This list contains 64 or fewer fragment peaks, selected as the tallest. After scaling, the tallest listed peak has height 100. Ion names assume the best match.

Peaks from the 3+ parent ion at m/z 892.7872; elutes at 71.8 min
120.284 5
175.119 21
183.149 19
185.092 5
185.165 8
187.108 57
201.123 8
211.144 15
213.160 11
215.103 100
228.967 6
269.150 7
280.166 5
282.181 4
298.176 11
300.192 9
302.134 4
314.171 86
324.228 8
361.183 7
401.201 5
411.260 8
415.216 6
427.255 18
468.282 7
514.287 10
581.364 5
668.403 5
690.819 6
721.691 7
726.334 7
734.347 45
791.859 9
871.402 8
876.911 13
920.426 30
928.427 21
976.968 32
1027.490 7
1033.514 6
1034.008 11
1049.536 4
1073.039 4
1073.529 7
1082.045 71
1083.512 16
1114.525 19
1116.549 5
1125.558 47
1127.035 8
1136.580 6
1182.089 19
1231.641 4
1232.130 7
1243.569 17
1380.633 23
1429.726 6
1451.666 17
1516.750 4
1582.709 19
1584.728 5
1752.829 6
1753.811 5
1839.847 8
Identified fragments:
- y1, 175.119
- y3, 361.183
- y6, 734.347
- y7, 871.402
- y8, 928.427
- y9, 1027.490
- y10, 1114.525
- y11, 1243.569
- y12, 1380.633
- y12²⁺, 690.819
- y13, 1451.666
- y13²⁺, 726.334
- y14, 1582.709
- y14²⁺, 791.859
- y16, 1752.829
- y16²⁺, 876.911
- y17, 1839.847
- y17²⁺, 920.426
- y18²⁺, 976.968
- y19²⁺, 1033.514
- y20²⁺, 1082.045
- y21²⁺, 1125.558
- y22²⁺, 1182.089
- b2, 215.103
- b3, 314.171
- b4, 427.255
- b5, 514.287
- y20-H2O²⁺, 1073.039
- y20-NH3²⁺, 1073.529
- y21-H2O²⁺, 1116.549
- a2, 187.108
- PI-CO internal, 183.149
- SP internal, 185.092
- VL-CO internal, 185.165
- LS internal, 201.123
- PI internal, 211.144
- VL internal, 213.160
- LSP-H2O internal, 280.166
- VLS-H2O internal, 282.181
- LSP internal, 298.176
- VLS internal, 300.192
- PIL internal, 324.228
- LSPI internal, 411.260
- PILSG internal, 468.282
- PILSGI internal, 581.364
- y19²⁺ 13C, 1034.008
Best candidate: DVVLSPILSGIMAHESVGHPFEADR (0.99)
Molecular formula: C118H186N32O37S
Measured neutral mass: 2675.340 Da

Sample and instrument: Conditions of this sample: organism: Metallosphaera javensis and Candidatus Micrarchaeota ARM-1; material: whole cells; treatment: co-culture with symbiont ARM-1. Digestion was done with trypsin. Fragmentation: HCD; instrument: Orbitrap Exploris 480.